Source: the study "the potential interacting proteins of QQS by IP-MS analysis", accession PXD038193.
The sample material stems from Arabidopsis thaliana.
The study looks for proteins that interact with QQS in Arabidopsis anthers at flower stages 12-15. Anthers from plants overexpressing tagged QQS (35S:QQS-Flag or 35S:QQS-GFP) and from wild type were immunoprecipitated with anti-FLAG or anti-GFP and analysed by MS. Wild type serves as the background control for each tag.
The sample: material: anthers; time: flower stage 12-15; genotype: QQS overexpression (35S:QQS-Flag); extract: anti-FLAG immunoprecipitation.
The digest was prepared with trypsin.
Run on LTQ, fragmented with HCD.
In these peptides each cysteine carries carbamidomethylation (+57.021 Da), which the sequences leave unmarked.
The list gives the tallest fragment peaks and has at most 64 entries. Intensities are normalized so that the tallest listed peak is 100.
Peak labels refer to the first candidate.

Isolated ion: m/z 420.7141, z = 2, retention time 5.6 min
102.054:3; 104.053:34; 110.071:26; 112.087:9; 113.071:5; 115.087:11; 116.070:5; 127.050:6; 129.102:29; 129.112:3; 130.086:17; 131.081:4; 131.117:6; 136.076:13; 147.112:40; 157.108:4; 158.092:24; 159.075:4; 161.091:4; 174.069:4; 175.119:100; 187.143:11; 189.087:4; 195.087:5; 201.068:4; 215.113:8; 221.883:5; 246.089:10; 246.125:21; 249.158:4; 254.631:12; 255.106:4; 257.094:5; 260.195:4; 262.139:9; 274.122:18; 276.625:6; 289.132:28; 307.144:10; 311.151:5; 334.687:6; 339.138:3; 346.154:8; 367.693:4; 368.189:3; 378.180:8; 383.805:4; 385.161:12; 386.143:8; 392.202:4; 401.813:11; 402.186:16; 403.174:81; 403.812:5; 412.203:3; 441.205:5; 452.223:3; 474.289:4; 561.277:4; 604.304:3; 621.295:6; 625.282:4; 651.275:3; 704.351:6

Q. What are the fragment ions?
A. 147.112 -> y1, 262.139 -> y2, 474.289 -> y4, 334.687 -> y6++, 392.202 -> y7++, 129.102 -> y1-H2O, 130.086 -> y1-NH3, 561.277 -> b6-H2O, 412.203 -> p-NH3++, 110.071 -> imm(H)

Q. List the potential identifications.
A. GDGHLVDK (high, 99%)

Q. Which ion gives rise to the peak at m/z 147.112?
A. Ion: y1. m/z: 147.112. Corresponds to the last residue (K), charge 1+.

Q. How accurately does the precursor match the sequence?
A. Calculated m/z: 420.7141; error: -0.1 ppm.

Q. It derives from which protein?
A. 6-phosphogluconate dehydrogenase, decarboxylating 2 (PGD2, Q9FWA3), residues 251 to 258.

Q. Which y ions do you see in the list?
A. y1, y2, y4, y6 and y7.